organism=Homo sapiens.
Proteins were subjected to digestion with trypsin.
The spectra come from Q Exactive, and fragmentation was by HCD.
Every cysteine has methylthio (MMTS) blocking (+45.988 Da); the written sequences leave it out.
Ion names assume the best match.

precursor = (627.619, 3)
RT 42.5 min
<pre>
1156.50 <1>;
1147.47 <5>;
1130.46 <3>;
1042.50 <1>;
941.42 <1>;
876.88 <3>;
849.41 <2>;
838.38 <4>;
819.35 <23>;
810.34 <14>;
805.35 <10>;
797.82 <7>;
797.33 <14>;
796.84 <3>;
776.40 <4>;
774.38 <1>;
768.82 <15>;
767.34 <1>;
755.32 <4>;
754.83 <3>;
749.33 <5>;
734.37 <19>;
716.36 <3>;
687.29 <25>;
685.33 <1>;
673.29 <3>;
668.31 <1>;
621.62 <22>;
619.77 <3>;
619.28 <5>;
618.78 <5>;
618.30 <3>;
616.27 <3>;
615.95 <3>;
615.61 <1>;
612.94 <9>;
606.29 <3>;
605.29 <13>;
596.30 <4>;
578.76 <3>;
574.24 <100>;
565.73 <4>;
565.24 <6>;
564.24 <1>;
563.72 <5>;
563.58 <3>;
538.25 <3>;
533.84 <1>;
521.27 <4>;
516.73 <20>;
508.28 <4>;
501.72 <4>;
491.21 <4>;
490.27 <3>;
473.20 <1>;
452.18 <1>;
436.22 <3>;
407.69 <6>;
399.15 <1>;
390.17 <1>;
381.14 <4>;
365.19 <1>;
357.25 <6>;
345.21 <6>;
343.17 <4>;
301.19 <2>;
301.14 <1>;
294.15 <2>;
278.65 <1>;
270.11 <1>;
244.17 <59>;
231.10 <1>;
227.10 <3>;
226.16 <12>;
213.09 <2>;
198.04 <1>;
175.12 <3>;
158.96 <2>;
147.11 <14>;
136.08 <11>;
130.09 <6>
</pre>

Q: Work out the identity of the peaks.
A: 147.11 is y1+, 244.17 is y2+, 345.21 is y3+, 508.28 is y4+, 734.37 is y6+, 849.41 is y7+, 278.65 is b4++, 685.33 is b5+, 343.17 is b5++, 407.69 is b6++, 516.73 is b7++, 1147.47 is b8+, 574.24 is b8++, 687.29 is b10++, 768.82 is b11++, 819.35 is b12++, 130.09 is y1-NH3+, 226.16 is y2-H2O+, 490.27 is y4-H2O+, 716.36 is y6-H2O+, 796.84 is y12-H2O++, 797.33 is y12-NH3++, 668.31 is b5-NH3+, 1130.46 is b8-NH3+, 565.24 is b8-H2O++, 565.73 is b8-NH3++, 810.34 is b12-H2O++, 621.62 is prec-H2O+++, 213.09 is internal-DP, 227.10 is internal-PE, 390.17 is internal-PEY, 491.21 is internal-PEYT, 136.08 is Y immonium

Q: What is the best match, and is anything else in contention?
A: RNREEEW(+31.99)DPEYTPK - fairly high

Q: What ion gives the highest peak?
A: The signal at m/z 574.24 is annotated b8++: the first 8 residues (RNREEEWD), charge 2+.